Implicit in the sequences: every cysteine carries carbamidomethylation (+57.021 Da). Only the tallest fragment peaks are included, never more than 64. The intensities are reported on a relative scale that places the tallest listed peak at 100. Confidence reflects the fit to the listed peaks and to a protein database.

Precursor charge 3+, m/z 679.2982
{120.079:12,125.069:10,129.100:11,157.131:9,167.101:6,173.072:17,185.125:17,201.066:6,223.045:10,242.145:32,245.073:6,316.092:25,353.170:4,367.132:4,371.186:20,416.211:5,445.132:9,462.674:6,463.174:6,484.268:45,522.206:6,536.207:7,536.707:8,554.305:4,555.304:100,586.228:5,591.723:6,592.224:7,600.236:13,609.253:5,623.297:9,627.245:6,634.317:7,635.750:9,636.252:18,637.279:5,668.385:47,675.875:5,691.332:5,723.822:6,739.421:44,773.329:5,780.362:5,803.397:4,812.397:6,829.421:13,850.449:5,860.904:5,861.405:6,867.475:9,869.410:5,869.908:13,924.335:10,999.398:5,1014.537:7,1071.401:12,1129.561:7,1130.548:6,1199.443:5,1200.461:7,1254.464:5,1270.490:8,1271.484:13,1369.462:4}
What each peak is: imm F 120.079, y(1) 185.125, b(2)-98 201.066, y(2) 242.145, DE internal 245.073, b(3)-98 316.092, y(3)-18 353.170, NHD internal 367.132, y(3) 371.186, b(4)-98 445.132, b(8)-98^2 462.674, b(8)-98^2 iso1 463.174, y(4) 484.268, b(9)-98^2 536.207, b(9)-98^2 iso1 536.707, y(5) 555.304, b(10)-98^2 600.236, b(11)-98^2 635.750, y(6) 668.385, y(7) 739.421, y(8)-17 850.449, y(15)-17^2 860.904, y(15)-17^2 iso1 861.405, y(8) 867.475, y(15)^2 869.410, b(8)-98 924.335, y(9) 1014.537, b(9)-98 1071.401, y(10) 1129.561, y(10) iso1 1130.548, b(11)-98 1270.490
Suggested sequence: S(ph)MDELNHDFQALALEGR(+10)
Confidence: 99%
PTMs: phosphorylation on S1 and a heavy SILAC label on R17 | Chemical formula: C76[13C]6H129N20[15N]4O32PS | Theoretical neutral mass: 2034.8746 Da | Bond coverage: 11 of 16 | Protein: Pumilio homolog 1 (PUM1, Q14671) | Position in protein: 124-140 | Taxon: Homo sapiens

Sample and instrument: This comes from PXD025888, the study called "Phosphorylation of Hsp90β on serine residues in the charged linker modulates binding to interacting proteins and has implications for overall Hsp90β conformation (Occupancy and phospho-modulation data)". Sample origin: Homo sapiens. Which instrument? Orbitrap Fusion.